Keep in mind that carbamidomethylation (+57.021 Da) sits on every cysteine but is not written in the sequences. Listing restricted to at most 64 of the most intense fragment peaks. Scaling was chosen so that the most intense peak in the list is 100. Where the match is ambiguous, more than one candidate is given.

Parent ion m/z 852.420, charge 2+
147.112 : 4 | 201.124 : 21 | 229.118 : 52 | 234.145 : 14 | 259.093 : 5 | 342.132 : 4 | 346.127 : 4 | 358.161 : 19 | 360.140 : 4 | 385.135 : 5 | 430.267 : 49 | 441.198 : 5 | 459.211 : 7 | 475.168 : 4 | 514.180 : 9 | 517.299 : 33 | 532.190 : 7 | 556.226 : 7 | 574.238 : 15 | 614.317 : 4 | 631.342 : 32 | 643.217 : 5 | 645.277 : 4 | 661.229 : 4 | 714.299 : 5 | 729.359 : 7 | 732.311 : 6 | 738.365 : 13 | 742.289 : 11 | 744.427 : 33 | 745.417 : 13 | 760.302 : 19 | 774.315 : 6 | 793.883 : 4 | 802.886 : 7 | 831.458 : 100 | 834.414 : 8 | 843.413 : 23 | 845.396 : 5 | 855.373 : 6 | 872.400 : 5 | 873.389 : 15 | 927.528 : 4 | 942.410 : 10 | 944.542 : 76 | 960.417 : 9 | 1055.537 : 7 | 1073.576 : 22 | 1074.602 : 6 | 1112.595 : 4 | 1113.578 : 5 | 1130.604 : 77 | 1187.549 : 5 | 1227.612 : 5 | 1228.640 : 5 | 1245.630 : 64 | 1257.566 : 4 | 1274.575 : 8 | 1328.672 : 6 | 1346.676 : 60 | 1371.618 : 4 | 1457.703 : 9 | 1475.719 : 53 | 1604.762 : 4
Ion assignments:
147.112	y1 +K
234.145	y2 +S
430.267	y4 +PV
517.299	y5 +S
631.342	y6 +N
744.427	y7 +L
831.458	y8 +S
944.542	y9 +L
1073.576	y10 +Q(+0.98)
1130.604	y11 +G
1245.630	y12 +D
1346.676	y13 +T
1475.719	y14 +E
738.365	y14++
1604.762	y15 +E
802.886	y15++
229.118	b2 +VE
358.161	b3 +E
459.211	b4 +T
574.238	b5 +D
760.302	b7 +GQ(+0.98)
873.389	b8 +L
960.417	b9 +S
1187.549	b11 +LN
1274.575	b12 +S
1371.618	b13 +P
614.317	y6-NH3
1112.595	y11-H2O
1113.578	y11-NH3
1227.612	y12-H2O
1328.672	y13-H2O
1457.703	y14-H2O
729.359	y14-H2O++
793.883	y15-H2O++
441.198	b4-H2O
556.226	b5-H2O
742.289	b7-H2O
855.373	b8-H2O
942.410	b9-H2O
201.124	a2
843.413	p-H2O++
259.093	internal EE
342.132	internal EET-H2O
346.127	internal ETD
360.140	internal EET
475.168	internal EETD
Suggested sequence: VEETDGQ(+0.98)LSLNSPVSK
Reliability: 99%
Other candidates: nothing close
PTMs: deamidation on Q7 | Molecular formula: C71H118N18O30 | Bond coverage: 15 of 15 | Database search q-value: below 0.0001 | Protein match: Aspartate--tRNA(Asp/Asn) ligase (aspS, A0A0D8FR63) | Protein positions: 356-371 | Order not fixed by the main ion series: none

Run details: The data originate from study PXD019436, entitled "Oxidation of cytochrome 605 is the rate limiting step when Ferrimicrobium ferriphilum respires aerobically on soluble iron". The sample originates from Ferrimicrobium acidiphilum DSM 19497. Recorded for this sample: strain: DSM 19497; material: cells. Proteins were subjected to digestion with trypsin. Note that the data were acquired on Orbitrap Fusion with HCD fragmentation.